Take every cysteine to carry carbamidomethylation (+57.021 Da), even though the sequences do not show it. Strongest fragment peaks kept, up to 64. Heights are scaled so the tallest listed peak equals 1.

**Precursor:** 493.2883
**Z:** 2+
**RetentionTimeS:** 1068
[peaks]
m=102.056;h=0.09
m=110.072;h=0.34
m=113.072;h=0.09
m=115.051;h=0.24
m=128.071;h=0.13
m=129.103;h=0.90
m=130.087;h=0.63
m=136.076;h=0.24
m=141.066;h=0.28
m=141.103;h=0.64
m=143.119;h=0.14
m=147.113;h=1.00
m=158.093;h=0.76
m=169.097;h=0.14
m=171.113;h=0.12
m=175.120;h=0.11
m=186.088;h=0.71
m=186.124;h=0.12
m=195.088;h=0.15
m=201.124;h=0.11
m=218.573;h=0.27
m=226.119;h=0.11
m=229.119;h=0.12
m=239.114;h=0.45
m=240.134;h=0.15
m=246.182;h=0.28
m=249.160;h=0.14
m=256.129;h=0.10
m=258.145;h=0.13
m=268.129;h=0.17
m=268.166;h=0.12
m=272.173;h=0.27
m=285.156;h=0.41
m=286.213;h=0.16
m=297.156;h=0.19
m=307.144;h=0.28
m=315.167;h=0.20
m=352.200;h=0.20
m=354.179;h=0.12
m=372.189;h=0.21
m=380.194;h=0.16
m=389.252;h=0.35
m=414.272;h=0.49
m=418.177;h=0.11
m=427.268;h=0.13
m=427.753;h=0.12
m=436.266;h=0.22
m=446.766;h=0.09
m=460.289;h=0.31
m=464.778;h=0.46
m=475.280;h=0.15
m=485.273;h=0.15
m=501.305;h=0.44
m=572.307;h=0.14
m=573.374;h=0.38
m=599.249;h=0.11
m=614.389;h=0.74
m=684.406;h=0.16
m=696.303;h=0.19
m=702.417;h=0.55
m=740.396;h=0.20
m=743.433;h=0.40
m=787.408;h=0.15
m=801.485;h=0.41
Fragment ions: 147.113: y1 | 246.182: y2 | 414.272: y4 | 501.305: y5 | 614.389: y6 | 743.433: y7 | 372.189: b2 | 485.273: b3 | 572.307: b4 | 740.396: b6 | 129.103: y1-H2O | 130.087: y1-NH3 | 354.179: b2-H2O | 256.129: int(SPA) | 268.166: int(PAV) | 102.056: E immonium
Candidates:
- K[GG]EISPAVK [0.99]
PTMs: a diglycine remnant of ubiquitin on K1 | Chemical formula: C43H76N12O14 | Monoisotopic mass: 984.5604 Da | Bonds covered: 6 of 7 | Protein: DNA polymerase epsilon catalytic subunit A (POLE, Q07864) | Residues: 168-175 | Taxon: Homo sapiens | Precursor neutral mass: 984.562 Da | Order not fixed by the main ion series: P5-A6

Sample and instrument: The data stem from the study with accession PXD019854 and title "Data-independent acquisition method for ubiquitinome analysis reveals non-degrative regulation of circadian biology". Taxonomy: Homo sapiens. Sample details: strain: U2OS; material: cells; treatment: MG132 (proteasome inhibitor); dose: 10 µM; time: 4 h; medium: DMEM with 10% fetal bovine serum; extract: diGly (K-ε-GG) antibody enrichment; fraction: pool P2. Proteins were cut into peptides with trypsin. Tandem mass spectra were obtained on Q Exactive by means of HCD fragmentation.